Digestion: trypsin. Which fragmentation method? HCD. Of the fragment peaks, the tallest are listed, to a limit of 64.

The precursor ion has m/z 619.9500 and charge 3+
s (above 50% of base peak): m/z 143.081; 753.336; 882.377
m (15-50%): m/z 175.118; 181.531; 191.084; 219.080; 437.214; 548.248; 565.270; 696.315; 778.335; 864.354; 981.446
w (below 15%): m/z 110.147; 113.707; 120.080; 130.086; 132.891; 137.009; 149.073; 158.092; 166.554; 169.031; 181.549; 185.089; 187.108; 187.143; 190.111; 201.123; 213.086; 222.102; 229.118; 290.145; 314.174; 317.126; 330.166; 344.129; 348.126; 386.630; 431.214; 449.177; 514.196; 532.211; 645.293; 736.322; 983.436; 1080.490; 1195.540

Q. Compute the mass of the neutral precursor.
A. 1856.828 Da, from (m/z − 1.00728) × 3.

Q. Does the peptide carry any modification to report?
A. No, none.

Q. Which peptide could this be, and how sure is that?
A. SMETTLDVVEGMQFDR
Estimated probability: 0.99
Competing matches: none close

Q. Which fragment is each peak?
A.
- immonium F, 120.08
- y_1-17, 158.09
- y_1, 175.12
- a_2, 191.08
- LD-28 internal, 201.12
- b_2, 219.08
- LD internal, 229.12
- y_2, 290.15
- GMQ internal, 317.13
- TLD internal, 330.17
- b_3, 348.13
- TTLD internal, 431.21
- y_3, 437.21
- b_5-18, 532.21
- y_4-17, 548.25
- y_4, 565.27
- b_6-18, 645.29
- y_5, 696.32
- y_6, 753.34
- b_7, 778.34
- y_7, 882.38
- y_8, 981.45
- y_10, 1195.54

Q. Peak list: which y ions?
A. y1, y2, y3, y4, y5, y6, y7, y8 and y10.

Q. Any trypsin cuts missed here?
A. None present.

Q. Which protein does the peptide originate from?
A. Chaperonin GroEL (groEL, A0A564ZLJ9, Candidatus Methylomirabilis), residues 182 to 197.